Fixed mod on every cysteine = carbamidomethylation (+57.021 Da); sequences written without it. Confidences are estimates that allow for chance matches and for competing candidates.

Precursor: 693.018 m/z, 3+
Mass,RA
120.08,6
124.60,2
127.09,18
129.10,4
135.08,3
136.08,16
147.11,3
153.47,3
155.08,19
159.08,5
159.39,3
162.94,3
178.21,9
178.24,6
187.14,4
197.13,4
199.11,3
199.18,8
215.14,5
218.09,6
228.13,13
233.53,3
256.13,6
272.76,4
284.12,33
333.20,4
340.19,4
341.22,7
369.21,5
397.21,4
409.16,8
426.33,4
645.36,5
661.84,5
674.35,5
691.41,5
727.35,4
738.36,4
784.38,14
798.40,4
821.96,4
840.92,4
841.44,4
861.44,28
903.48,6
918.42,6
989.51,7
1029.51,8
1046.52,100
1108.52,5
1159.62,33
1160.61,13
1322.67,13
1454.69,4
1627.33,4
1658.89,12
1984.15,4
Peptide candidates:
1. GPELLNMYIGQSEENVRK | 99%
Modified residues: none
Chemical formula: C89H145N25O30S
Explained intensity: 70%
Bonds covered: 12 of 17
Neutral mass: 2076.032 Da
Order not fixed by the main ion series: G1-P2, S12-E13, E14-R17
Annotation: a2 (127.09), y1-H2O (129.10), imm Y (136.08), y1 (147.11), b2 (155.08), int. LN (228.13), a3 (256.13), b3 (284.12), int. LLN (341.22), a4 (369.21), b4 (397.21), int. NMY (409.16), y5 (645.36), y11^2 (661.84), y12^2 (727.35), b7-NH3 (738.36), y13^2 (784.38), y14^2 (840.92), y7 (861.44), b8 (918.42), y8 (989.51), y9-NH3 (1029.51), y9 (1046.52), y10 (1159.62), y11 (1322.67)

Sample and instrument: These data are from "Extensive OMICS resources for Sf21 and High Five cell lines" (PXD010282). Species in the dataset: Spodoptera frugiperda and Trichoplusia ni. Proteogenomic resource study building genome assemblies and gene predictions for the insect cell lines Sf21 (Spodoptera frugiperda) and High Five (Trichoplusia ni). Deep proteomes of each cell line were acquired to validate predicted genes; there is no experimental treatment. Sample details: strain: High Five; material: cells; extract: tryptic peptides, high pH reversed-phase prefractionated; method: MaxQuant Andromeda peak list, HCD FTMS. Proteolysis: trypsin. The software merged each recognised isotope cluster into one peak at charge 1.